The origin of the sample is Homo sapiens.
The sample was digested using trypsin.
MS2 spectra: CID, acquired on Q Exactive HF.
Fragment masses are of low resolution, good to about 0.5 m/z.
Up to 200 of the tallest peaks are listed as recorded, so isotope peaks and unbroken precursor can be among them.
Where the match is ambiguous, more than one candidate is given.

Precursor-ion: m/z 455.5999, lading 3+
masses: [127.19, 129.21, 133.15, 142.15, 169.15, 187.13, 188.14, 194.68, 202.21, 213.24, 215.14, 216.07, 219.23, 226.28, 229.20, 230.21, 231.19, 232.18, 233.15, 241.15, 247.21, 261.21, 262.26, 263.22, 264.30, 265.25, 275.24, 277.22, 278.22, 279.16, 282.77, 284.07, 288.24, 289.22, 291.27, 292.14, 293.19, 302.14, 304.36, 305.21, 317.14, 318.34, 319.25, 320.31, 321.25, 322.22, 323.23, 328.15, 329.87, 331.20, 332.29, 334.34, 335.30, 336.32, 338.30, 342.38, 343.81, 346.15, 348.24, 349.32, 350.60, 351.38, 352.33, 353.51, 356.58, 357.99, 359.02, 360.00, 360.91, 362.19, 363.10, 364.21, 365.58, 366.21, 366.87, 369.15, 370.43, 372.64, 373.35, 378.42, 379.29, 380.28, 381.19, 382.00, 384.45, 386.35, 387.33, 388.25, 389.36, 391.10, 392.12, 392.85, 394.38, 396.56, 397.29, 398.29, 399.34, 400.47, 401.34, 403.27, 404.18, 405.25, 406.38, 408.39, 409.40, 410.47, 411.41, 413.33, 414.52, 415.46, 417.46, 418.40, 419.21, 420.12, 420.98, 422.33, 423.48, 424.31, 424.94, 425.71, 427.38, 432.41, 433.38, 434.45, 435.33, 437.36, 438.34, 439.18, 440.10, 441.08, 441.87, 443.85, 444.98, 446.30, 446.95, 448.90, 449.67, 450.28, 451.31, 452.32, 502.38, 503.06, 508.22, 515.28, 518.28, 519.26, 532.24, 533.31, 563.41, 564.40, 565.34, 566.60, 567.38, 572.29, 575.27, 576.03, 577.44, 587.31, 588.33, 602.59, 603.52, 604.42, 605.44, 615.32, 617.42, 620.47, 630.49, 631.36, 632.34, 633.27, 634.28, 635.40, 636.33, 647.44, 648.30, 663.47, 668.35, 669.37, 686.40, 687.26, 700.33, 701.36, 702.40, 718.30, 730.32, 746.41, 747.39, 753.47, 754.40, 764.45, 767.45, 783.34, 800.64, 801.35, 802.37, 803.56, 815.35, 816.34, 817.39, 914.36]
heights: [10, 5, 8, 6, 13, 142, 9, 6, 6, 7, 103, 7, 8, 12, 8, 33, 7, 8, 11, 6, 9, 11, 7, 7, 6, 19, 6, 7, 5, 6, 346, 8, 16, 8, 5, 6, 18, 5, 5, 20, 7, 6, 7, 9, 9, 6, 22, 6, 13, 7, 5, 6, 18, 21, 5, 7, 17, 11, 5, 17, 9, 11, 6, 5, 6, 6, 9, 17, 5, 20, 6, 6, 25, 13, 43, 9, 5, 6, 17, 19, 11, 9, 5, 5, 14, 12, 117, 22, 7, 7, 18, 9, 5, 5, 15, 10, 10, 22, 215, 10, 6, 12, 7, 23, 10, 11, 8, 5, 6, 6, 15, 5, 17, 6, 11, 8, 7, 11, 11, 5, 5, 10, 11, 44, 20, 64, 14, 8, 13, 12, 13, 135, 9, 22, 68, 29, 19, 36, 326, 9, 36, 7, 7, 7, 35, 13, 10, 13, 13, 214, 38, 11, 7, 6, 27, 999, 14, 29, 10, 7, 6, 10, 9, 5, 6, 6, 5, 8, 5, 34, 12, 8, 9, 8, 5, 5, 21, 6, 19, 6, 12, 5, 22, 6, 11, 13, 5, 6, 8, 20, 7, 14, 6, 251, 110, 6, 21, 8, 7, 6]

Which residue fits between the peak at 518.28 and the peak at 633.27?
The spacing of 114.99 matches aspartate (D), whose residue mass is 115.03.

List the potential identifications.
DVFRDPALK(+304.21)
Confidence: near certain, 99%

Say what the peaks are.
ion	m/z
y7^2	576.03
y2^2	282.77
y1	451.31
b7	801.35
b7^2	401.34
y2	564.40
a2	187.13
b7+i	802.37
b2	215.14
y4^2	366.87
y2+i	565.34
y6^2	502.38
b4	518.28
b5	633.27
b6^2	365.58
b4+i	519.26
b5+i	634.28
y1+i	452.32

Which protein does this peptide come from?
Large ribosomal subunit protein eL27 (RPL27, P61353), residues 99 to 107.

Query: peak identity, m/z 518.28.
The signal at m/z 518.28 is annotated b4: the first 4 residues (DVFR), charge 1+.